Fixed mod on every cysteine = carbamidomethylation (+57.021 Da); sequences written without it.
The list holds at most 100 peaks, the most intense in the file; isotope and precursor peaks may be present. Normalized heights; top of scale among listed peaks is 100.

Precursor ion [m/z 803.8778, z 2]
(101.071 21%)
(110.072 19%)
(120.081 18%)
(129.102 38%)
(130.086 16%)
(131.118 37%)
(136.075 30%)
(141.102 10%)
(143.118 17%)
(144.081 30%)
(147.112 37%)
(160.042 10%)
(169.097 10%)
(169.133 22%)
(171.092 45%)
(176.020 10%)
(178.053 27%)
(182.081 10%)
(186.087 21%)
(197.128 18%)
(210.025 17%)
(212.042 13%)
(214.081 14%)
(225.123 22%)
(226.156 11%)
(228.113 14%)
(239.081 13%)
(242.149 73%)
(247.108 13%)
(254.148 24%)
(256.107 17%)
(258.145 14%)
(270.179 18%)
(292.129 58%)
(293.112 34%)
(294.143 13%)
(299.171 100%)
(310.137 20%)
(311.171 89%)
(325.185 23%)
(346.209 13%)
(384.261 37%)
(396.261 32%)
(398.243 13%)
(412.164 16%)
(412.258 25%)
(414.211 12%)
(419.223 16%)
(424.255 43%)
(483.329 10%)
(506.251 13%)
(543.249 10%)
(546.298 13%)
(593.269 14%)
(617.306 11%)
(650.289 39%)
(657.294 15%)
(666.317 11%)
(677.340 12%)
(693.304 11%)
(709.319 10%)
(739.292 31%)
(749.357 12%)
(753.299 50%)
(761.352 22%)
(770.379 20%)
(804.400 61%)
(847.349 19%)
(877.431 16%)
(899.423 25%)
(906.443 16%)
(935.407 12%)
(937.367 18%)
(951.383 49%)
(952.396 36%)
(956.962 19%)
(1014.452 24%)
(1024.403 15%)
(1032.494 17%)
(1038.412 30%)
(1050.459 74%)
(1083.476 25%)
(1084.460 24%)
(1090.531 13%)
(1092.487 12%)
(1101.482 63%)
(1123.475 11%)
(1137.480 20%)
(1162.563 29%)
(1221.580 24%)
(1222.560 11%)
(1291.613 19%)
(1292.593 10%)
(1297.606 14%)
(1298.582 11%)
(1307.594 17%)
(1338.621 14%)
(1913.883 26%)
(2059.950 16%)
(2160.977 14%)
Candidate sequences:
1. YLHENLEDSPVQY: 0.90
Modified residues: none
Molecular formula: C72H103N17O25
Calculated monoisotopic mass: 1605.7311 Da
Mass error: +6.2 ppm
Matched intensity: 19%
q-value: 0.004
Species: Mus musculus
Precursor neutral mass: 1605.741 Da
Order not shown by the fragments: Y1-H3, P10-V11
Peak assignments:
101.071  immonium Q
110.072  immonium H
136.075  immonium Y
182.081  y_1
292.129  y_2-H2O
293.112  y_2-NH3
310.137  y_2
414.211  b_3
506.251  y_4
543.249  b_4
657.294  b_5
770.379  b_6
899.423  b_7
1014.452  b_8
1083.476  b_9-H2O
1084.460  b_9-NH3
1101.482  b_9
1297.606  b_11

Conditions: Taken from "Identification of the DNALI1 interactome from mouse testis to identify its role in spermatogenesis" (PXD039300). Sample species: Mus musculus. Sample conditions: material: testis; genotype: Dnali1 knockout; treatment: anti-DNALI1 immunoprecipitation; extract: anti-DNALI1 immunoprecipitate; method: Orbitrap Fusion HCD DDA. Digestion was done with trypsin. Fragments with a clear isotope pattern were recalculated as singly charged ions.